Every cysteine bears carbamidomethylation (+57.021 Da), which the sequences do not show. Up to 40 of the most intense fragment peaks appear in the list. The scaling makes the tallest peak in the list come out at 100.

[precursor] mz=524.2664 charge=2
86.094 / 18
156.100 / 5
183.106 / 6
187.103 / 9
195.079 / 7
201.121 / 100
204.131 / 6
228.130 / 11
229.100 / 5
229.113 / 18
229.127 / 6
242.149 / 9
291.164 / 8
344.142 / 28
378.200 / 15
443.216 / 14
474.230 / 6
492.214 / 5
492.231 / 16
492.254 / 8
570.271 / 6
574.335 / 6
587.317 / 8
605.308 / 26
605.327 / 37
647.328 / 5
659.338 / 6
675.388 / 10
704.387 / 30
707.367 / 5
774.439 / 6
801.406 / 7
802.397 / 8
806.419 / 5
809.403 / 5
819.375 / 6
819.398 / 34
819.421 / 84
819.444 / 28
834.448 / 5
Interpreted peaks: 204.131 y2, 291.164 y3, 378.200 y4, 605.327 y6, 704.387 y7, 819.421 y8, 344.142 b3, 443.216 b4, 474.230 y5-H2O, 587.317 y6-H2O, 801.406 y8-H2O, 802.397 y8-NH3, 201.121 a2, 86.094 imm(L/I)
Proposed sequence: DIDVLNSSGK
P(correct): 0.99
Close rivals: none close
Mods: none | Molecular formula: C43H74N12O18 | Theoretical neutral mass: 1046.5244 Da | Mass error: -5.9 ppm | Matched intensity: 59% | Cleavages seen: 6 of 9 | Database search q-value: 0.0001 | Protein match: SWI/SNF-related matrix-associated actin-dependent regulator of chromatin subfamily A member 1 (SMARCA1, P28370) | Location: 434-443

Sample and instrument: The material is from Homo sapiens. Sample conditions: strain: induced pluripotent stem cell line 606A1, passage 46; material: cell lysate. Enzymatic digestion was performed using trypsin. Tandem mass spectra were obtained on TripleTOF 5600.